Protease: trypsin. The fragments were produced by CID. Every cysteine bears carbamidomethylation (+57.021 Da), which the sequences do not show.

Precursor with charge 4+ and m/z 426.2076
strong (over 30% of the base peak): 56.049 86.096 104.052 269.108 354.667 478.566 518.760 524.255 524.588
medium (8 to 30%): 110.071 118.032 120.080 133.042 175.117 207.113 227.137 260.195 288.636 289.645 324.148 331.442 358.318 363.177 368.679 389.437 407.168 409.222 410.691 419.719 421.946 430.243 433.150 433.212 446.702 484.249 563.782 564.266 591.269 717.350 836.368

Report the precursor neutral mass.
Subtract 1.00728 from the m/z and multiply the result by 4: 1700.801 Da.

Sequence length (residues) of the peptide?
It has 13 residues.

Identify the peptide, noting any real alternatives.
MHHIGCQLCFSRR, fairly confident

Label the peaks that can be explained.
86.096 (immonium L/I), 104.052 (immonium M), 524.588 (y12+++ 13C), 524.255 (y12+++), 478.566 (y11+++), 354.667 (y5-NH3++), 269.108 (b2), 419.719 (y6++), 288.636 (b5++), 110.071 (immonium H), 421.946 (parent-NH3++++), 133.042 (immonium C(cam)), 175.117 (y1), 120.080 (immonium F), 717.350 (y11++), 363.177 (y5++)

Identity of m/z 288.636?
The annotation at m/z 288.636 is b5++, which stands for the first 5 residues (MHHIG), charge 2+.

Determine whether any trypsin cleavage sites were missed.
1, on the C-terminal side of R12.